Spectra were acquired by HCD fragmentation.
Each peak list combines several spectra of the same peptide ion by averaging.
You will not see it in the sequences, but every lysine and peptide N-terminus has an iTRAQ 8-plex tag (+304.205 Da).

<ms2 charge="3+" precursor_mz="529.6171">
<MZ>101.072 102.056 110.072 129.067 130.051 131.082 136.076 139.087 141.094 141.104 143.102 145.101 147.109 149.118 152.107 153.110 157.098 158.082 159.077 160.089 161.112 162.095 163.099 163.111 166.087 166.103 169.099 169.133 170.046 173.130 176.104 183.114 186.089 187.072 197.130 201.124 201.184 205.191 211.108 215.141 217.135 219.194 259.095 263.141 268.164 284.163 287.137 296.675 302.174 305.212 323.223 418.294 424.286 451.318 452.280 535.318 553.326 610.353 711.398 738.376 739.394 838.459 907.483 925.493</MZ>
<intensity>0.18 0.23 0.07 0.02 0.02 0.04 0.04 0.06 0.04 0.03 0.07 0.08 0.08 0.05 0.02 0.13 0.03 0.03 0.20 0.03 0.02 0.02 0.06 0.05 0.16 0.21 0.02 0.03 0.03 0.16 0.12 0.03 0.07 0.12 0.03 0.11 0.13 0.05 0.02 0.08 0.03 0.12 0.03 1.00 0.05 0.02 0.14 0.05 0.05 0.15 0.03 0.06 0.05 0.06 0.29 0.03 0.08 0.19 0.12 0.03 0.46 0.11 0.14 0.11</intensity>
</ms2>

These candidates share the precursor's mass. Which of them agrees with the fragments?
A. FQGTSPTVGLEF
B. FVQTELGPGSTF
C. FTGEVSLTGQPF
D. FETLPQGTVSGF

(C)
Matched b and y ions: 2 for A, 2 for B, 8 for C and 2 for D.

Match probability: 99%
Matched peaks: y2 (263.141) | b4 (739.394) | b1 (452.280) | imm. E (102.056) | internal-TG (159.077) | b3 (610.353) | imm. Q (101.072) | y1 (166.087) | internal-SL-CO (173.130) | whole tag (305.212) | internal-TGQ (287.137) | b6-H2O (907.483) | a4 (711.398) | internal-GE (187.072) | b6 (925.493) | b5 (838.459) | internal-SL (201.124) | internal-LT (215.141) | b2 (553.326) | internal-GQ (186.089) | internal-SLT (302.174) | a1 (424.286) | internal-TG-CO (131.082) | internal-SL-H2O (183.114) | internal-LT-H2O (197.130) | b2-H2O (535.318) | internal-SLT-H2O (284.163)